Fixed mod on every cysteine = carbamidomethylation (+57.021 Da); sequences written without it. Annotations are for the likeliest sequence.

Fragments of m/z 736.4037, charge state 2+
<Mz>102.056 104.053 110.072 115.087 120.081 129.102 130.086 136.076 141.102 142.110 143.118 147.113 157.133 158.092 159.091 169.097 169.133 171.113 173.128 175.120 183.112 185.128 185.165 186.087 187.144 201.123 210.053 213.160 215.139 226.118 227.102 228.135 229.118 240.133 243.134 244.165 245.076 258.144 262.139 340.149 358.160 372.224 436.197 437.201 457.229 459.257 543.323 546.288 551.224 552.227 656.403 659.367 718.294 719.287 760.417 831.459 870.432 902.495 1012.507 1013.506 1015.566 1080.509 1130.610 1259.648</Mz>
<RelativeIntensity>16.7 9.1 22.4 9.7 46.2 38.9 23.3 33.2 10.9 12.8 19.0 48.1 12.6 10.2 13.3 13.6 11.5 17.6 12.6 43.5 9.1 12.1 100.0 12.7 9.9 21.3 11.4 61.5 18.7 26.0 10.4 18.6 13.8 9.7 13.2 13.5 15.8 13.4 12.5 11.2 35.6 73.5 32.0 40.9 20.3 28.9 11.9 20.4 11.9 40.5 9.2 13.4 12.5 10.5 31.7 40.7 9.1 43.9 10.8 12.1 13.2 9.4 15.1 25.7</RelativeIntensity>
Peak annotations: E immonium = 102.056; y1-H2O = 129.102; y1-NH3 = 130.086; y1 = 147.113; LA-CO internal = 157.133; LS-CO internal = 173.128; LS-H2O internal = 183.112; LA internal = 185.128; a2 = 185.165; TL-CO internal = 187.144; LS internal = 201.123; b2 = 213.160; TL internal = 215.139; PQ internal = 226.118; DL internal = 229.118; LE internal = 243.134; ED internal = 245.076; y2-NH3 = 258.144; LED-H2O internal = 340.149; LED internal = 358.160; y3 = 372.224; b4 = 457.229; y4 = 459.257; y5 = 546.288; y6 = 659.367; y7 = 760.417; y8 = 831.459; y9 = 902.495; y11 = 1130.610; y12 = 1259.648
Peptide: VLEDLAATLSSPQK
Estimated probability: 0.99
Monoisotopic mass: 1470.7930 Da
Error: -0.1 ppm
Bonds covered: 11 of 13
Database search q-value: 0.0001

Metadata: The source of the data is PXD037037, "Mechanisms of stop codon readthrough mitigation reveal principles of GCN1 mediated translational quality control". The study covers Caenorhabditis elegans and Homo sapiens. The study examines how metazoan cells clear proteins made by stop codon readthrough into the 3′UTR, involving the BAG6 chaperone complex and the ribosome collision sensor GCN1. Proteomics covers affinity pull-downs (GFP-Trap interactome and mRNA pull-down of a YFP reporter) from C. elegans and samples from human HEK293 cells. Digestion was done with trypsin. Recorded with HCD fragmentation (instrument: Q Exactive HF).